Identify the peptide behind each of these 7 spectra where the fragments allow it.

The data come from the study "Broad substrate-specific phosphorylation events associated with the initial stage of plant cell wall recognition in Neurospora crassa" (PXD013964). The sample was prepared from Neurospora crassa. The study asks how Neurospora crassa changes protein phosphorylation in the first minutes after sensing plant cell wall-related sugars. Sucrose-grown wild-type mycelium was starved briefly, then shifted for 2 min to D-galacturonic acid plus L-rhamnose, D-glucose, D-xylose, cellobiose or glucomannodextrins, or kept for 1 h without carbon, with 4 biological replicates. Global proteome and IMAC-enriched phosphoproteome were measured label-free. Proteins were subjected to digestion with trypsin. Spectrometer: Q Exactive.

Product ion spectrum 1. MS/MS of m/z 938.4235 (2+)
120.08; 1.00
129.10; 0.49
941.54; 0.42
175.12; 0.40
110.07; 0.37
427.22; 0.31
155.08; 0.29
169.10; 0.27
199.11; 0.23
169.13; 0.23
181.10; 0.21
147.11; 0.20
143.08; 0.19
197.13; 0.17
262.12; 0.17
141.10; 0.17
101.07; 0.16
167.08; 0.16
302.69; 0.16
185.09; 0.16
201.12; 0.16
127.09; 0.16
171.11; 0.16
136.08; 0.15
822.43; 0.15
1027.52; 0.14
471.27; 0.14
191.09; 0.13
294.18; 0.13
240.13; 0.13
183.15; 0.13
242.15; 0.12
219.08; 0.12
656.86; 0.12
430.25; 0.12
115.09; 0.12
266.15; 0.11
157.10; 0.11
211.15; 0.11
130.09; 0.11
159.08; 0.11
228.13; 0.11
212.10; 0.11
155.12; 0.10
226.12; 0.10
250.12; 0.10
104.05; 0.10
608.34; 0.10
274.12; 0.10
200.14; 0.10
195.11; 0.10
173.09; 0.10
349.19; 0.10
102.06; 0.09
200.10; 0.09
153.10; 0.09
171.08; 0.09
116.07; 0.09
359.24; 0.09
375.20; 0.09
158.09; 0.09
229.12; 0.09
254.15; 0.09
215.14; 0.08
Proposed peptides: unassigned

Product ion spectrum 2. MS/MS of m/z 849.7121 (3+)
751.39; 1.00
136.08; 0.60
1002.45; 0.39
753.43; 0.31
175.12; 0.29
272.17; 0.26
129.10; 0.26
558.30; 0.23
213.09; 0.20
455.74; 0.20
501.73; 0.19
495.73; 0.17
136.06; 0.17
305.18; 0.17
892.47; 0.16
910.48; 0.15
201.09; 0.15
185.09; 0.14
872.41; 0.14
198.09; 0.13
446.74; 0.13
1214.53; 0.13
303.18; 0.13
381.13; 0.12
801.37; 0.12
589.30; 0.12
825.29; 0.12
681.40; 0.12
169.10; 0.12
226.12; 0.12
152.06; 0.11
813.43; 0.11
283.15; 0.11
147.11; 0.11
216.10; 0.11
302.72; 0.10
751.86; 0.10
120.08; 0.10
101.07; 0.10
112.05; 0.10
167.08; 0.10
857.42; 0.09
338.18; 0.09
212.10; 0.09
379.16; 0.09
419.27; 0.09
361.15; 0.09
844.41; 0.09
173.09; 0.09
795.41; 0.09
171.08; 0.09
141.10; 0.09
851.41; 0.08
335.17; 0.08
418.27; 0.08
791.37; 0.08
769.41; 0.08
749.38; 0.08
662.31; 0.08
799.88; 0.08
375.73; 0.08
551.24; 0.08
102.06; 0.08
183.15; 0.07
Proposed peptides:
  QSYYEAS(+79.97)PRS(+79.97)PPLPPASPSAQR at M+1 40%
  QSYYEASPRS(+79.97)PPLPPAS(+79.97)PSAQR at M+1 15%
  QSYY(+79.97)EASPRS(+79.97)PPLPPASPSAQR at M+1 10%
  QSYYEAS(+79.97)PRSPPLPPAS(+79.97)PSAQR at M+1 5%
Too few site-determining ions to place the modification firmly.
Annotated peaks (first sequence): y1 +R = 175.12; y2 +Q = 303.18; y5 +PSA = 558.30; y8 +PAS = 813.43; y9 +P = 910.48; y9^2+ = 455.74; b2 +QS = 216.10; b3 +Y = 379.16; y8-H2O = 795.41; y9-H2O = 892.47; y9-H2O^2+ = 446.74; b2-H2O = 198.09; b3-H2O = 361.15; a1 = 101.07; immonium E = 102.06; immonium Y = 136.08

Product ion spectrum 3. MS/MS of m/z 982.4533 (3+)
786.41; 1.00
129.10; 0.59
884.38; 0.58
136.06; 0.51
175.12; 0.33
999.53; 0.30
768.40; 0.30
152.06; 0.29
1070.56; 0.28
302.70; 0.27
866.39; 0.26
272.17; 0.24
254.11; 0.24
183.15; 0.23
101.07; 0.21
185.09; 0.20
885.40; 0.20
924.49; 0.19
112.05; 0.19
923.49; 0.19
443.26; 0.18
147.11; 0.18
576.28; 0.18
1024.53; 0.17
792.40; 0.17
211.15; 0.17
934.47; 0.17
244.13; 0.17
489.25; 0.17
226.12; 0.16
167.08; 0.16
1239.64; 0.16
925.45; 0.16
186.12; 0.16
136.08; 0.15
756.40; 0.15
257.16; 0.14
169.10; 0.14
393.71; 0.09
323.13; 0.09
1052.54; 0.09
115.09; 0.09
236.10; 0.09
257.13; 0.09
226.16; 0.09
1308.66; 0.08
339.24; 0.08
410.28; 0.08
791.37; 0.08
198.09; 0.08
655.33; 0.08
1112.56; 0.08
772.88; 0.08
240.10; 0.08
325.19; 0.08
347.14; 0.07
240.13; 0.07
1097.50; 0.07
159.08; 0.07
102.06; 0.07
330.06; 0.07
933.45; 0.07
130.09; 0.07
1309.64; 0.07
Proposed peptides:
  KPLAQQQETSQSPSS(+79.97)VAGGVPLSGTSS(+79.97)R at M+1 15%
  KPLAQQQETSQSPSS(+79.97)VAGGVPLSGT(+79.97)SSR at M+1 15%
  KPLAQQQETSQSPSS(+79.97)VAGGVPLSGTS(+79.97)SR at M+1 15%
  KPLAQQQETSQSPS(+79.97)SVAGGVPLSGTSS(+79.97)R at M+1 10%
Too few site-determining ions to place the modification firmly.
Annotated peaks (first sequence): y1 +R = 175.12; y8 = 884.38; y11 +GGV = 1097.50; b2 +KP = 226.16; b3 +L = 339.24; b4 +A = 410.28; b8 = 923.49; b9 +T = 1024.53; b11 +SQ = 1239.64; y5-H3PO4 = 489.25; y6-H3PO4 = 576.28; y8-H3PO4 = 786.41; y8-H2O = 866.39; y8-H3PO4^2+ = 393.71; y11-H3PO4 = 999.53; y12-H3PO4 = 1070.56; b6-NH3^2+ = 325.19; b12-H2O = 1308.66; b12-NH3 = 1309.64; b12-NH3^2+ = 655.33; immonium Q = 101.07; immonium E = 102.06; b8 isotope = 924.49

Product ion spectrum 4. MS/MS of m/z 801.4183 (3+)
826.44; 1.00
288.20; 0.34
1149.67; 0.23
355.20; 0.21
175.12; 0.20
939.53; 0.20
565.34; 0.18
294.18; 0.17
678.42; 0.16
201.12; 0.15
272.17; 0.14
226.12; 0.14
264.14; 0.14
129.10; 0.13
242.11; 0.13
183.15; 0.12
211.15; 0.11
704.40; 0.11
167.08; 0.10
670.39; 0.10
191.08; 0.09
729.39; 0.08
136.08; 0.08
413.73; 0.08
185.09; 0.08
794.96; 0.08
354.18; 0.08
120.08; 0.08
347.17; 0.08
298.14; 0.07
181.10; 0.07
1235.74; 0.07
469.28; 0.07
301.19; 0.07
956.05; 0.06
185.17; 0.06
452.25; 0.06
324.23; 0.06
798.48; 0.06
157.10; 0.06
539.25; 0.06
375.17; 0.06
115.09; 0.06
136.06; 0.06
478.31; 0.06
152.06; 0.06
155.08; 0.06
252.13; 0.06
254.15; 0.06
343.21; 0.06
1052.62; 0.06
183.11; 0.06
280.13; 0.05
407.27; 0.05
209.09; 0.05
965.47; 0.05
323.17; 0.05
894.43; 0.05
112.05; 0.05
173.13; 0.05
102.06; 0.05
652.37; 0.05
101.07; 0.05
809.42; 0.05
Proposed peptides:
  EPS(+79.97)PPPQPQQPQVIKGPVIER at M+1 80%
Annotated peaks: y1 +R = 175.12; y6 = 670.39; y7 +K = 798.48; y11 = 1235.74; y14^2+ +PQQ = 794.96; y17^2+ +PPQ = 956.05; y6-H2O = 652.37; b2-H2O = 209.09; a1 = 102.06; immonium Q = 101.07

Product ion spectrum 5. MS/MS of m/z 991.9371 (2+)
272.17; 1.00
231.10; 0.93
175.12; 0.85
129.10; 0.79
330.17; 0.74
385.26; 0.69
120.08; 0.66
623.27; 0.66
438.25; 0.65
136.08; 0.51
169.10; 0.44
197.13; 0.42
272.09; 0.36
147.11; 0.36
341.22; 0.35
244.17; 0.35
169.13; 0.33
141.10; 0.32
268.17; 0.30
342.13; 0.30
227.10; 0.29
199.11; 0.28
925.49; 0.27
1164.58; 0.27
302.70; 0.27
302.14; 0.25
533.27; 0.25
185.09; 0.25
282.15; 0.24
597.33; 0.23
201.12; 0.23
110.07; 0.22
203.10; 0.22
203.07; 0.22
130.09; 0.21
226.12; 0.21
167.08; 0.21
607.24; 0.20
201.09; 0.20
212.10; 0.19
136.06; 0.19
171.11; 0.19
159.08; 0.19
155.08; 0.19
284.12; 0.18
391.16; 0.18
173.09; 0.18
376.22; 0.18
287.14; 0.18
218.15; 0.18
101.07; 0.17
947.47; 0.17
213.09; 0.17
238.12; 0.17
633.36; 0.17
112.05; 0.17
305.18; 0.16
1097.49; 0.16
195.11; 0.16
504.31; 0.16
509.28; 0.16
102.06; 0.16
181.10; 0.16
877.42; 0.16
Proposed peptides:
  SDS(+79.97)FTSISSIEDEKASAK at M+1 35%
  SDSFTS(+79.97)ISSIEDEKASAK at M+1 20%
  SDSFT(+79.97)SISSIEDEKASAK at M+1 20%
  S(+79.97)DSFTSISSIEDEKASAK at M+1 15%
Too few site-determining ions to place the modification firmly.
Annotated peaks (first sequence): y1 +K = 147.11; y2 +A = 218.15; y3 +S = 305.18; y4 +A = 376.22; y5 +K = 504.31; y6 +E = 633.36; y8 +ED = 877.42; y11 +SSI = 1164.58; b2 +SD = 203.07; y1-H2O = 129.10; y1-NH3 = 130.09; y2-NH3 = 201.12; b3-H3PO4 = 272.09; immonium E = 102.06; immonium F = 120.08

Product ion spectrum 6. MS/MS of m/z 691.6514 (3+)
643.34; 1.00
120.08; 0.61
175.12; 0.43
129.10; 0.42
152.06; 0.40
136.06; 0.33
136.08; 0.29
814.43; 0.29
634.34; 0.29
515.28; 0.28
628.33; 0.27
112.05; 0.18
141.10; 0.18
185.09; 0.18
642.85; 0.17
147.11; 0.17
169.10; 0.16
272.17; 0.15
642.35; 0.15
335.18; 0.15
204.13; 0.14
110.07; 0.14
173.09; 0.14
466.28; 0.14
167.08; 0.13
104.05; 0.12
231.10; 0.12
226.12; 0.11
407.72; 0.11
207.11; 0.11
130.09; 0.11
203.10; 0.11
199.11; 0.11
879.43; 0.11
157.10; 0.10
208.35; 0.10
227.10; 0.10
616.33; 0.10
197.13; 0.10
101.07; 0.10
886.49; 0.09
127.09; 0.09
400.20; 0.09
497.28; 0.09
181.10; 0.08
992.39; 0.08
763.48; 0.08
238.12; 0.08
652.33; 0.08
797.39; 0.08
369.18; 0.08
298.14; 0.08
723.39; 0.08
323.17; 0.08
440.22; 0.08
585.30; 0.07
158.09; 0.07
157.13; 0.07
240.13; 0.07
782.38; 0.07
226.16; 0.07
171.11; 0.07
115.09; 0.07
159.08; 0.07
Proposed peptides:
  S(+79.97)RSSGPDGVSFTPTTPAAEK at M+1 30%
  SRSSGPDGVS(+79.97)FTPTTPAAEK at M+1 15%
  SRSS(+79.97)GPDGVSFTPTTPAAEK at M+1 15%
  SRS(+79.97)SGPDGVSFTPTTPAAEK at M+1 10%
Too few site-determining ions to place the modification firmly.
Annotated peaks (first sequence): y1 +K = 147.11; y5 = 515.28; y6 +T = 616.33; y8 +PT = 814.43; y8^2+ = 407.72; y1-H2O = 129.10; y1-NH3 = 130.09; b4-H3PO4 = 400.20; b10-H2O = 992.39; immonium F = 120.08

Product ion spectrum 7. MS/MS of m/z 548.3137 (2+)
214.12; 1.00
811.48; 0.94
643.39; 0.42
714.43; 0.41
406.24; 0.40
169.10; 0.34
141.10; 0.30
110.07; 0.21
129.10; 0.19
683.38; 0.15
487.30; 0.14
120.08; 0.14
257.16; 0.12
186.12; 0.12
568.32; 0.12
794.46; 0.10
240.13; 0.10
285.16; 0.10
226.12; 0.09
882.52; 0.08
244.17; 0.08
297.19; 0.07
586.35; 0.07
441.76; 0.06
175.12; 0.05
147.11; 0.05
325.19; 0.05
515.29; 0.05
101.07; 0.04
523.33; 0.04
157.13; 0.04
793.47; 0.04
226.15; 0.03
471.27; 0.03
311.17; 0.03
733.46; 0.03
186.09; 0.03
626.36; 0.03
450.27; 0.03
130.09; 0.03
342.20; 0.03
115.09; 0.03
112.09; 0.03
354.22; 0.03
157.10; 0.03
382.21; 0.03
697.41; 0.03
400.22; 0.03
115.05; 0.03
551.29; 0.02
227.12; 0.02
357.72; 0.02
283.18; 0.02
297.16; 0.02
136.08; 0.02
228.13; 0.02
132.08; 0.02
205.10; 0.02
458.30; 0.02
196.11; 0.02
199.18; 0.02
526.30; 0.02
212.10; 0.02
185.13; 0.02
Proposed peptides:
  GGVAPAGVSRPK 99%
Annotated peaks: y1 +K = 147.11; y2 +P = 244.17; y4 +SR = 487.30; y6 +GV = 643.39; y7 +A = 714.43; y7^2+ = 357.72; y8 +P = 811.48; y8^2+ = 406.24; y9 +A = 882.52; y9^2+ = 441.76; b2 +GG = 115.05; b3 +V = 214.12; b4 +A = 285.16; b5 +P = 382.21; y1-H2O = 129.10; y1-NH3 = 130.09; y2-H2O = 226.15; y6-NH3 = 626.36; y7-NH3 = 697.41; y8-H2O = 793.47; y8-NH3 = 794.46; b3-H2O = 196.11; a3 = 186.12; a4 = 257.16; a5 = 354.22; AP-CO internal = 141.10; GV internal = 157.10; AP internal = 169.10; PAG internal = 226.12; GVA internal = 228.13; APA internal = 240.13; APAG internal = 297.16; GVAP internal = 325.19; PAGVSR internal = 568.32; immonium R-NH3 = 112.09